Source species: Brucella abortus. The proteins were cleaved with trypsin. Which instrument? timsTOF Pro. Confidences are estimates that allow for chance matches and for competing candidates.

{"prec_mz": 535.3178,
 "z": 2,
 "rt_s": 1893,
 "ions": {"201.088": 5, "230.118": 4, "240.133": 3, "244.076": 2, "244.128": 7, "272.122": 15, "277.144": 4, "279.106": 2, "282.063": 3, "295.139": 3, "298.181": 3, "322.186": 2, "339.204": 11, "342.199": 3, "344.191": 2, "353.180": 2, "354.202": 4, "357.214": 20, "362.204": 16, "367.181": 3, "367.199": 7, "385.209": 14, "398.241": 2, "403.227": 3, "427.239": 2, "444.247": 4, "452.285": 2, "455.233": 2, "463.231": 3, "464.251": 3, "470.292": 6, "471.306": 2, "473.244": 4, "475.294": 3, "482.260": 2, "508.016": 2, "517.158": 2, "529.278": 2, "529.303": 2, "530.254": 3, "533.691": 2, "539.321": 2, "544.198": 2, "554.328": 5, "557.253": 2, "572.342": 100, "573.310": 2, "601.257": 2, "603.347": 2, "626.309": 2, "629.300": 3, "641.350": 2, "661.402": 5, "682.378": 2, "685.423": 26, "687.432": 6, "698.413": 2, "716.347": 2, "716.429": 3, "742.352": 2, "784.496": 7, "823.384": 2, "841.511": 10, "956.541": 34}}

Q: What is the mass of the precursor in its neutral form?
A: The expression (m/z − 1.00728) × 2 evaluates to 1068.621 Da.

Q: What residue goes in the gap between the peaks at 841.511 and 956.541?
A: Gap of 115.030 observed, consistent with residue mass 115.027 for asparagine (N) with deamidation.

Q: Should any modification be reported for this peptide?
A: Affirmative: deamidation on N2.

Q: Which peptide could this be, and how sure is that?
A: LN[+0.9840]GVIPISGAK
Certainty: near certain, 99%

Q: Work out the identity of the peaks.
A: 572.34 y(6); 956.54 y(10); 685.42 y(7); 357.21 a(4); 362.20 y(4); 272.12 internal N[+0.9840]GV; 385.21 b(4); 841.51 y(9); 784.50 y(8); 367.20 b(4)-H2O; 554.33 y(6)-H2O; 475.29 y(5); 344.19 y(4)-H2O

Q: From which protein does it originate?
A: UDP-N-acetylglucosamine 1-carboxyvinyltransferase (murA, Q57F97), residues 12 to 22.

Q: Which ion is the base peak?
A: The peak at m/z 572.342 belongs to y(6), i.e. the last 6 residues (PISGAK), charge 1+.